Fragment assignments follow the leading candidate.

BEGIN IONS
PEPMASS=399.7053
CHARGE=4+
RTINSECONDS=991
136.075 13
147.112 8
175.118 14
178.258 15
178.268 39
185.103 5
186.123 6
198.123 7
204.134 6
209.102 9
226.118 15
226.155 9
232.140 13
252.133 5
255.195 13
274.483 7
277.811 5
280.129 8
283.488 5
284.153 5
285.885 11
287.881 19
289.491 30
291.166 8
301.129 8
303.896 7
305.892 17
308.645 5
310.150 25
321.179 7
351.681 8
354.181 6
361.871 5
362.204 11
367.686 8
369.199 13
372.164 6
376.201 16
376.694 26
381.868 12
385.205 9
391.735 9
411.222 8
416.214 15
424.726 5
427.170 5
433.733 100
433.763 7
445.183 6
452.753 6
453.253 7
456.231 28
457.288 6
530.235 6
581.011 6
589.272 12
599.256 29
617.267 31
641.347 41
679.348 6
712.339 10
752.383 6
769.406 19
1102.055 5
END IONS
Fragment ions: imm(Y) 136.08; y1 175.12; y3++ 185.10; int(PQ-CO) 198.12; int(AH) 209.10; int(PQ) 226.12; y2 232.14; y7+++ 289.49; int(HY) 301.13; b3 310.15; y5++ 321.18; y3 369.20; int(AHY) 372.16; y6-H2O++ 376.20; y6-NH3++ 376.69; y6++ 385.21; y7-H2O++ 424.73; y7++ 433.73; int(HYGS) 445.18; y4 456.23; b5 530.24; a6 589.27; b6-H2O 599.26; b6 617.27; y5 641.35; b7-H2O 712.34; y6-NH3 752.38; y6 769.41
Ranked matches:
#1 TAHYGSLPQK(cam)SHGR (good, 90%)
Error: -2.7 ppm; Cleavages seen: 10 of 13; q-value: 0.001; Neutral mass: 1594.792 Da; Residues the ladder does not order: T1-H3, Y4-G5

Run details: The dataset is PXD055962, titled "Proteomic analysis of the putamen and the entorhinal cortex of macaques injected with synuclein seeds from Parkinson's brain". Baboons were injected in the striatum with small or large alpha-synuclein proteopathic seeds purified from Parkinson's disease brains to study prion-like spreading in primates. Proteomics of the putamen (local) and entorhinal cortex (distant) was performed to assess temporal and spatial responses to seed injection. Conditions of this sample: organism: Papio (baboon). Digestion: trypsin. Which instrument and fragmentation? Orbitrap Fusion Lumos and HCD.